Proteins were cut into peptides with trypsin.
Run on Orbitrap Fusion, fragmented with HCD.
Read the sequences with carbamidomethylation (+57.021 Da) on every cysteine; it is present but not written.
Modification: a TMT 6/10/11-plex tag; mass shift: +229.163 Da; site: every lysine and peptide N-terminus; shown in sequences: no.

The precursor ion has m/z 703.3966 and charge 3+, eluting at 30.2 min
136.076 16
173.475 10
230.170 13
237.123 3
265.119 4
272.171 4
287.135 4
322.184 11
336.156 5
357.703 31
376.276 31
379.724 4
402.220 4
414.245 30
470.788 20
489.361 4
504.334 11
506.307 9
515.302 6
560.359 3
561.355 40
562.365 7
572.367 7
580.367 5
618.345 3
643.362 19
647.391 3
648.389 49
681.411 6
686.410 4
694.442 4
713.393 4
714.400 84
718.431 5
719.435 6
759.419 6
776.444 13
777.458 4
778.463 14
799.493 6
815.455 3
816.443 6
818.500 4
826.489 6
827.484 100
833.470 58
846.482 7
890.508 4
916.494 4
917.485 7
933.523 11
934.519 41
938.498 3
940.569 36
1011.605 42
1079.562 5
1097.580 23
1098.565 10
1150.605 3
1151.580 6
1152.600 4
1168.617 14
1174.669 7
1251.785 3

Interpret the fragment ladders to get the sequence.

The precursor appears at m/z 703.3966 with charge 3+; its neutral mass is 2107.168 Da.

y fragments, read from the C-terminus, starting with one water and one proton (19.018):
y1 376.276: +357.258 = K(+229.16)
y2 504.334: +128.058 = Q
y3 561.355: +57.021 = G
y4 648.389: +87.034 = S
y5 776.444: +128.055 = Q
y6 833.470: +57.026 = G
y7 934.519: +101.049 = T
y8 1097.580: +163.061 = Y
y9 1168.617: +71.037 = A
Remainder from the last y ion to MH+: 939.56 = a gap (residues unknown)

b ladder as read from the N-terminus, with a proton (1.007) as the base:
b2 402.220: +401.213 = maybe D + G, after taking off the terminal +229.16; order not shown
b3 515.302: +113.082 = L/I
b4 643.362: +128.060 = Q
b5 714.400: +71.038 = A
b6 827.484: +113.084 = L/I
b7 940.569: +113.085 = L/I
b8 1011.605: +71.036 = A
b9 1174.669: +163.064 = Y

What the steps support is <gap 401.213>LQALLAYTGQSGQK; they leave the rest open. L is written for L/I.

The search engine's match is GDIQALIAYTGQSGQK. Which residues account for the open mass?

401.213 Da is [TMT6plex]-GD, whose residues add up to 401.211.
Peptide mass: 2107.168 Da (calculated).

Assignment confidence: 99%
Interpreted peaks: 376.276: y1 | 504.334: y2 | 561.355: y3 | 648.389: y4 | 776.444: y5 | 833.470: y6 | 934.519: y7 | 1097.580: y8 | 1168.617: y9 | 402.220: b2 | 515.302: b3 | 643.362: b4 | 714.400: b5 | 827.484: b6 | 940.569: b7 | 1011.605: b8 | 1174.669: b9 | 759.419: y5-NH3 | 379.724: y5-H2O^2 | 815.455: y6-H2O | 816.443: y6-NH3 | 917.485: y7-NH3 | 1079.562: y8-H2O | 1150.605: y9-H2O | 686.410: a5 | 799.493: a6 | 237.123: int(YT-CO) | 265.119: int(YT) | 287.135: int(TGQ) | 336.156: int(AYT) | 136.076: immonium Y | 230.170: intact tag